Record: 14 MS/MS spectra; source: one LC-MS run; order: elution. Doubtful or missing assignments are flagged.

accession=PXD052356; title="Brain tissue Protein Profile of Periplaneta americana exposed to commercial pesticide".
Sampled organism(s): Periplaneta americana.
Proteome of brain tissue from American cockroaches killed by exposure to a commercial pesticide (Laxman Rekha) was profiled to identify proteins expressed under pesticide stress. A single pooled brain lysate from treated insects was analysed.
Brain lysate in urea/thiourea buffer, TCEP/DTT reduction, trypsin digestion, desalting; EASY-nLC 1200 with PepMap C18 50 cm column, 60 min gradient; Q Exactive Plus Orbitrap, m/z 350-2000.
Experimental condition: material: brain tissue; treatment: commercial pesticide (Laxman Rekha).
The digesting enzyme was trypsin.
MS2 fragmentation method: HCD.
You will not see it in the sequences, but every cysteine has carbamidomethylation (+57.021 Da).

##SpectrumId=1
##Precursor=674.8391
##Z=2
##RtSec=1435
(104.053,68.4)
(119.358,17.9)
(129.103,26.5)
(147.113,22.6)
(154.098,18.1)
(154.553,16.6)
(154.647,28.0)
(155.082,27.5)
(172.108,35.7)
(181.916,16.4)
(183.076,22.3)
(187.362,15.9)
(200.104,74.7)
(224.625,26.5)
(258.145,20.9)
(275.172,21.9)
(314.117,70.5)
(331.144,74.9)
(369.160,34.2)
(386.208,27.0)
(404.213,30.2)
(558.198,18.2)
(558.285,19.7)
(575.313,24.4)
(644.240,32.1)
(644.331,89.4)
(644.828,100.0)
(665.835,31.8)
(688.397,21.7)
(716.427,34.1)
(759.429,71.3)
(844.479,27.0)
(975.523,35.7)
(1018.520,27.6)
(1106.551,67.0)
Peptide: QAMMQALK(+43.01)EQK - fairly confident, 90%
Peak annotations:
104.053,imm. M
129.103,y1-H2O
147.113,y1
172.108,a2
183.076,b2-NH3
200.104,b2
258.145,y2-NH3
275.172,y2
314.117,b3-NH3
331.144,b3
386.208,y3-H2O
404.213,y3
558.285,y4-NH3
575.313,y4
665.835,p-H2O 2+
688.397,y5
759.429,y6
1018.520,y8

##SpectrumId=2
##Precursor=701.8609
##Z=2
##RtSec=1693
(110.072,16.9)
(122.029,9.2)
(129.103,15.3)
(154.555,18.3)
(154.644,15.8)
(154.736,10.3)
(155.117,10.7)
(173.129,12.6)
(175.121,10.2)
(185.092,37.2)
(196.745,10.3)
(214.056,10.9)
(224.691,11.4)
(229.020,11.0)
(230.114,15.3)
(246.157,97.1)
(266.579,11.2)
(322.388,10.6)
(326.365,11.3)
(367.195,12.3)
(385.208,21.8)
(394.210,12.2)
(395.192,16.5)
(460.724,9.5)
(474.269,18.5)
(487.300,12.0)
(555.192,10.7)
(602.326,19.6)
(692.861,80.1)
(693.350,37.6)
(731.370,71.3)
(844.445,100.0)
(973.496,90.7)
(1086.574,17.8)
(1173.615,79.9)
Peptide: QTSIEIEQLN(+0.98)AR - confident, 99%
Peak annotations:
175.121,y1
230.114,b2
246.157,y2
474.269,y4
602.326,y5
692.861,p-H2O 2+
693.350,p-NH3 2+
731.370,y6
844.445,y7
973.496,y8
1086.574,y9
1173.615,y10

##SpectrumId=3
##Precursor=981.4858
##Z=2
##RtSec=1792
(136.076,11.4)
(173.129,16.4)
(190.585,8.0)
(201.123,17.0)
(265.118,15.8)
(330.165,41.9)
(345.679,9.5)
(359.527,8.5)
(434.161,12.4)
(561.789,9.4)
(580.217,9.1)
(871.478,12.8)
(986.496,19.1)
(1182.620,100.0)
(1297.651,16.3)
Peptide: TVEYTADPVN(+0.98)GFNAVVHK - fairly confident, 90%
Peak annotations:
136.076,imm. Y
173.129,a2
201.123,b2
265.118,internal YT
330.165,b3
871.478,y8
986.496,y9
1182.620,y11
1297.651,y12

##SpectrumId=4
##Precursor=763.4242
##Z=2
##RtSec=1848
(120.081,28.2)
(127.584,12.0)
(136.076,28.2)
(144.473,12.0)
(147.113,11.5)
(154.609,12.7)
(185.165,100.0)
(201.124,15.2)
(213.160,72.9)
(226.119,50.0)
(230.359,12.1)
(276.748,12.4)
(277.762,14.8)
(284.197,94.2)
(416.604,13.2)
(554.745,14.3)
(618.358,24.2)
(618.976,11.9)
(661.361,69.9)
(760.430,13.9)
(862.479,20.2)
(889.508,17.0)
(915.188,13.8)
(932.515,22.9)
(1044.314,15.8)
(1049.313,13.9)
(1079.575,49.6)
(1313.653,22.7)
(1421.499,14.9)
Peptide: VIAYFATVGASQK(+43.01)K - fairly confident, 85% / none of these - doubtful, 15%
Peak annotations:
120.081,imm. F
136.076,imm. Y
147.113,y1
185.165,a2
201.124,internal TV
213.160,b2
284.197,b3
661.361,y6
760.430,y7
932.515,y9
1079.575,y10

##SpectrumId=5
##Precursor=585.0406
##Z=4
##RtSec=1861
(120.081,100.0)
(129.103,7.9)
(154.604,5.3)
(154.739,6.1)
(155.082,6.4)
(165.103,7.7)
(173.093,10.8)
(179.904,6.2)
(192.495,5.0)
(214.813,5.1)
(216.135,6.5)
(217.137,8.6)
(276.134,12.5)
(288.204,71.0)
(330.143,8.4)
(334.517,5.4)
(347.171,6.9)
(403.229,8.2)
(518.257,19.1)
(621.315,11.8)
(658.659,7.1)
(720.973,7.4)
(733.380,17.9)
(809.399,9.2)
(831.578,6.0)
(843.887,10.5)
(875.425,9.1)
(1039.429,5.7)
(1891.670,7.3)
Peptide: EAFQLMDQDKDGIISKN(+0.98)DLR - fairly confident, 90%
Peak annotations:
120.081,imm. F
173.093,a2
216.135,internal SK
276.134,internal FQ
288.204,y2
330.143,b3-H2O
347.171,internal AFQ
403.229,y3
518.257,y4
621.315,y16 3+
733.380,y6
809.399,y14 2+

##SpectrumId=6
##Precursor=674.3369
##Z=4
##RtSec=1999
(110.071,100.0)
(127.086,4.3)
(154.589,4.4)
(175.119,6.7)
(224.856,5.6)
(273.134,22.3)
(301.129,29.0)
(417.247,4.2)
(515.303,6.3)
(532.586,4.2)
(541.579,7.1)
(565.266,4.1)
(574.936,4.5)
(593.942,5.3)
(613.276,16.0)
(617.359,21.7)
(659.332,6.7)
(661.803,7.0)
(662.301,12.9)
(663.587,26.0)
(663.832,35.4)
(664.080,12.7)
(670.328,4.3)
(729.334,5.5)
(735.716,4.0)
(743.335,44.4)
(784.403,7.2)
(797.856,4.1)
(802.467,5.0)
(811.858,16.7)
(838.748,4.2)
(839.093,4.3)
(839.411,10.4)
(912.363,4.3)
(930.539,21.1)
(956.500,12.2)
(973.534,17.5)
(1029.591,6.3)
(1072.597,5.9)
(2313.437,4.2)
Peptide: HYFVEMDRFPYHVGAGK(+43.01)TVIER - doubtful, 25% / none of these - leaning, 75%
Peak annotations:
110.071,imm. H
175.119,y1
273.134,a2
301.129,b2
417.247,y3
541.579,b12 3+
613.276,b9 2+
617.359,y5
661.803,b10 2+
743.335,b11 2+
811.858,b12 2+
956.500,y9-NH3
973.534,y9
1072.597,y10

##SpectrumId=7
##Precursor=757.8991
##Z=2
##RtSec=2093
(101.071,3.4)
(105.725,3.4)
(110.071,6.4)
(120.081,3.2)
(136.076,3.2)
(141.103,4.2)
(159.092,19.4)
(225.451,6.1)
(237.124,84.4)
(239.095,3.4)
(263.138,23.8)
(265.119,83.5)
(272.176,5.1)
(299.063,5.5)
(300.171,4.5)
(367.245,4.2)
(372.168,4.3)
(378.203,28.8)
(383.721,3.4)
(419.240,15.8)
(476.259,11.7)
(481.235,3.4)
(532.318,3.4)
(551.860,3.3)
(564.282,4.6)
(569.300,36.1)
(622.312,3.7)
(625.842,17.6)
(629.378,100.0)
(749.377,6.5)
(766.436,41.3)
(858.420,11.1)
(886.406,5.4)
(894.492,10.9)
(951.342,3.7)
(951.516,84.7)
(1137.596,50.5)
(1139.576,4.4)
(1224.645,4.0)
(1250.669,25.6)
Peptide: TYLWGQHPIRPF - confident, 99%
Peak annotations:
101.071,imm. Q
110.071,imm. H
120.081,imm. F
136.076,imm. Y
159.092,imm. W
237.124,a2
263.138,y2
265.119,b2
272.176,internal LW-CO
300.171,internal LW
367.245,internal PIR
372.168,internal WGQ
378.203,b3
383.721,y6 2+
419.240,y3
476.259,y8 2+
532.318,y4
564.282,b4
569.300,y9 2+
625.842,y10 2+
629.378,y5
749.377,p-NH3 2+
766.436,y6
894.492,y7
951.516,y8
1137.596,y9
1250.669,y10

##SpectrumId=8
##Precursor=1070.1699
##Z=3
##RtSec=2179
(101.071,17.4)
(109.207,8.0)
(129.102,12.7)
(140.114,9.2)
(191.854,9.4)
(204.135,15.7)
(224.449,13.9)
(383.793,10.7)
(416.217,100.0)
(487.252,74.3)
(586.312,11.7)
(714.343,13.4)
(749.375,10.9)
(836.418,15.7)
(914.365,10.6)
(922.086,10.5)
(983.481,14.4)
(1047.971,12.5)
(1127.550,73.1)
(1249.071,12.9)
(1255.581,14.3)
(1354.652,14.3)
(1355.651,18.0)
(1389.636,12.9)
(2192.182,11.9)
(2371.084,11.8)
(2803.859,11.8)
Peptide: AEQSGQLKN(+0.98)LGPN(+0.98)DDGEVVQGSFSYVAPDGK - tentative, 50% / none of these - tentative, 50%
Peak annotations:
101.071,imm. Q
129.102,y1-H2O
204.135,y2
416.217,y4
487.252,y5
586.312,y6
714.343,b7
749.375,y7
836.418,y8
983.481,y9
1127.550,b11
1255.581,y12
1354.652,y13
1355.651,y13 isotope

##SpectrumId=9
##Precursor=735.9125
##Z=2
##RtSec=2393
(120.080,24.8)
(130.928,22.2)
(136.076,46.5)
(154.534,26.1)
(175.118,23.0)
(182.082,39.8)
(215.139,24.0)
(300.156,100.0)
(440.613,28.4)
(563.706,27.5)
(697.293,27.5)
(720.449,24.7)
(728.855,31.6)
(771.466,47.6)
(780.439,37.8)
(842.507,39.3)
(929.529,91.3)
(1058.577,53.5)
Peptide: IGELESAN(+0.98)AALLIR - leaning, 70% / none of these - doubtful, 30%
Peak annotations:
175.118,y1
300.156,b3
771.466,y7
842.507,y8
929.529,y9
1058.577,y10

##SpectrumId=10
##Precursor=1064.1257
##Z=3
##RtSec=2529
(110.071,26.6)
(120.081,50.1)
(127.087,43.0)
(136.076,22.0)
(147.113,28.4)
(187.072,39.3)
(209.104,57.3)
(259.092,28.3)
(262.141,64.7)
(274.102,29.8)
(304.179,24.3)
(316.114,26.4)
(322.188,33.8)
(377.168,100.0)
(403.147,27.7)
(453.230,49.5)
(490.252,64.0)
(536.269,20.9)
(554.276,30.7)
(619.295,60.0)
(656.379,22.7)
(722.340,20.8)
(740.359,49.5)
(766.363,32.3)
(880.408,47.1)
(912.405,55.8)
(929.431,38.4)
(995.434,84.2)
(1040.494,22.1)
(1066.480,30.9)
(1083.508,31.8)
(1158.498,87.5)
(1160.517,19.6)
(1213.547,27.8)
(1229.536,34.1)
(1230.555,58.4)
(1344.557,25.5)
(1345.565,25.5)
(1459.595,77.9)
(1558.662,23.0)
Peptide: HALMTWGDK(+43.01)FSGEEVDDAYDNFEIDDK - fairly confident, 90%
Peak annotations:
110.071,imm. H
120.081,imm. F
136.076,imm. Y
147.113,y1
187.072,internal GE
209.104,b2
259.092,internal EE
262.141,y2
274.102,internal SGE
304.179,b3-H2O
316.114,internal GEE
322.188,b3
377.168,y3
403.147,internal SGEE
453.230,b4
490.252,y4
536.269,b5-H2O
554.276,b5
619.295,y5
722.340,b6-H2O
740.359,b6
766.363,y6
880.408,y7
912.405,b8
995.434,y8
1066.480,b9-NH3
1083.508,b9
1158.498,y9
1213.547,b10-NH3
1229.536,y10
1344.557,y11
1345.565,y11 isotope
1459.595,y12
1558.662,y13

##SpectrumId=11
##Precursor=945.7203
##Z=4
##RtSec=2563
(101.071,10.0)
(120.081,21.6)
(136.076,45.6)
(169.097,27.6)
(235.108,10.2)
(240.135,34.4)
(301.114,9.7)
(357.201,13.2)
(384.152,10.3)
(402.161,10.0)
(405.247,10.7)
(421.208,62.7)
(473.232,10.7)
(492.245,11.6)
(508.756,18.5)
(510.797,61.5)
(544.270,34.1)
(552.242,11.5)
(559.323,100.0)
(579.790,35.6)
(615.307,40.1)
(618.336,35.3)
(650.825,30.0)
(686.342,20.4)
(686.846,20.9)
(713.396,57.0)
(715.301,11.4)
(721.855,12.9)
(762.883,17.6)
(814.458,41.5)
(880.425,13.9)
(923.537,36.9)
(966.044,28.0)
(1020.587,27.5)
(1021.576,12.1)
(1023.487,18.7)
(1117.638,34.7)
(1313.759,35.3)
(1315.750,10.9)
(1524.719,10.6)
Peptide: DGQTYSVTYTADEN(+0.98)GFVPQAAHLPVPPPIPEAIQR - tentative, 60% / none of these - tentative, 40%
Peak annotations:
101.071,imm. Q
120.081,imm. F
136.076,imm. Y
301.114,b3
357.201,y6 2+
384.152,b4-H2O
402.161,b4
405.247,internal PPPI
510.797,y9 2+
559.323,y10 2+
618.336,internal PQAAHL
713.396,y6
923.537,y8
966.044,y18 2+
1020.587,y9
1117.638,y10
1313.759,y12

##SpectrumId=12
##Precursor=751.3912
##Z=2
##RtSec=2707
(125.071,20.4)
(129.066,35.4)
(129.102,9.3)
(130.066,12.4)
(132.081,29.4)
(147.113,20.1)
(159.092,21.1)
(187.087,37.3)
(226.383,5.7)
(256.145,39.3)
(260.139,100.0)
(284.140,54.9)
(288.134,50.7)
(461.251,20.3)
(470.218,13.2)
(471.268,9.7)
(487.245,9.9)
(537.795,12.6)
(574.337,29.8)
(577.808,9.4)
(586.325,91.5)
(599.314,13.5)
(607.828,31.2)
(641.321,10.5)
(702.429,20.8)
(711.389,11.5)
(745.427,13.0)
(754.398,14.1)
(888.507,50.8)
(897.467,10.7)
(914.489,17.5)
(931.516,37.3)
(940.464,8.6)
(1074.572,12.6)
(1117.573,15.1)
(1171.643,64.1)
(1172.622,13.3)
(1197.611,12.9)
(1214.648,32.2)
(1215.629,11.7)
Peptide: not identified

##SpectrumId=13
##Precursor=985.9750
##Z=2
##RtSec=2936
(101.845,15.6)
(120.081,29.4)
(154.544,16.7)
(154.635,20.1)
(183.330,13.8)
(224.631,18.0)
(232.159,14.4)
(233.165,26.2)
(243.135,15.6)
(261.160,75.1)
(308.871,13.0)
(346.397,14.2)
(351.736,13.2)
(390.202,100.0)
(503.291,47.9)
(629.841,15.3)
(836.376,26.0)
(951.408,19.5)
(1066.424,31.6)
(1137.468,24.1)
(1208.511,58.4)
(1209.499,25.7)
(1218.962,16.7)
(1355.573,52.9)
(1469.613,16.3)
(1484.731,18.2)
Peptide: LFELLFAAN(+0.98)DYDTFYK - confident, 99%
Peak annotations:
120.081,imm. F
233.165,a2
243.135,internal EL
261.160,b2
390.202,b3
503.291,b4
836.376,y6
951.408,y7
1066.424,y8
1137.468,y9
1208.511,y10
1355.573,y11

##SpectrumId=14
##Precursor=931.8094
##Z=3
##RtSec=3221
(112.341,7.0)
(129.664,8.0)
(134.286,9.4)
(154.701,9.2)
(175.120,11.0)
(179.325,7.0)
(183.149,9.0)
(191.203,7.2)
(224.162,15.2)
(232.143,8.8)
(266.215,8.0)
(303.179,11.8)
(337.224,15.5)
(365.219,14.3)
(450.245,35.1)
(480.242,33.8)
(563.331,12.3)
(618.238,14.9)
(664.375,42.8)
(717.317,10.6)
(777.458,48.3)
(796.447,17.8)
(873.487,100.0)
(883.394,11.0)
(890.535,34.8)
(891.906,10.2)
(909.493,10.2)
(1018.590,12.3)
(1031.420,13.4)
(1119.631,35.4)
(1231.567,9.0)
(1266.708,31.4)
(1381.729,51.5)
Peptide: ELDEMVNEAP(+15.99)GPINFTQLLTLFAGR selected as M+2 - leaning, 70% / ELDEM(+15.99)VNEAPGPIN(+0.98)FTQLLTLFAGR selected as M+1 - doubtful, 20%
Peak annotations, taking the likeliest candidate:
175.120,y1
232.143,y2
303.179,y3
450.245,y4
563.331,y5
618.238,b5
664.375,y6
717.317,b6
777.458,y7
890.535,y8
1018.590,y9
1031.420,b9
1119.631,y10
1266.708,y11